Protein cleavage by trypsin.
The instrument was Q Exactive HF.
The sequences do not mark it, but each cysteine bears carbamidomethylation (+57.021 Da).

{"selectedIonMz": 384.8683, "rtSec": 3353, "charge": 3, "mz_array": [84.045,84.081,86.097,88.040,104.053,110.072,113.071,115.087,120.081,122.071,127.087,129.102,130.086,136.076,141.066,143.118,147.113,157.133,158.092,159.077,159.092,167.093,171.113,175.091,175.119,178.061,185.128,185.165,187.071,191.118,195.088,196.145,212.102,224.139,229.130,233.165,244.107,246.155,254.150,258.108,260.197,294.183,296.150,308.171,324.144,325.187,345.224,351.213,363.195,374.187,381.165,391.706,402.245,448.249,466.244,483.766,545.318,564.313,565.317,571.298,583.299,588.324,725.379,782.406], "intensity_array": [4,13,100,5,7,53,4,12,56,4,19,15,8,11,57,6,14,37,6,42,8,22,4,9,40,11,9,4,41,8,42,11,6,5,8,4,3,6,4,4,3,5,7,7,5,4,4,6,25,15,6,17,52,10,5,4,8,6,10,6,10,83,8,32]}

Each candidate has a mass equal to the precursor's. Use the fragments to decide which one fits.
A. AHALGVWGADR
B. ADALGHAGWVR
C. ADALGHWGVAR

Option C: ADALGHWGVAR. b and y ions with a match: 1 for A, 10 for B and 13 for C.

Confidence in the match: 0.99
Assigned peaks: 86.097 (immonium L/I), 588.324 (y5), 110.072 (immonium H), 402.245 (y4), 159.077 (a2), 195.088 (GH internal), 187.071 (b2), 175.119 (y1), 157.133 (AL-CO internal), 782.406 (y7), 363.195 (y6++), 167.093 (GH-CO internal), 391.706 (y7++), 448.249 (y8++), 185.128 (AL internal), 229.130 (y2-NH3), 159.092 (immonium W), 725.379 (y6), 308.171 (LGH internal), 296.150 (HW-CO internal), 158.092 (y1-NH3), 246.155 (y2), 571.298 (y5-NH3), 143.118 (LG-CO internal), 381.165 (GHW internal), 324.144 (HW internal), 88.040 (immonium D), 258.108 (b3), 483.766 (y9++), 171.113 (LG internal), 345.224 (y3), 244.107 (WG internal)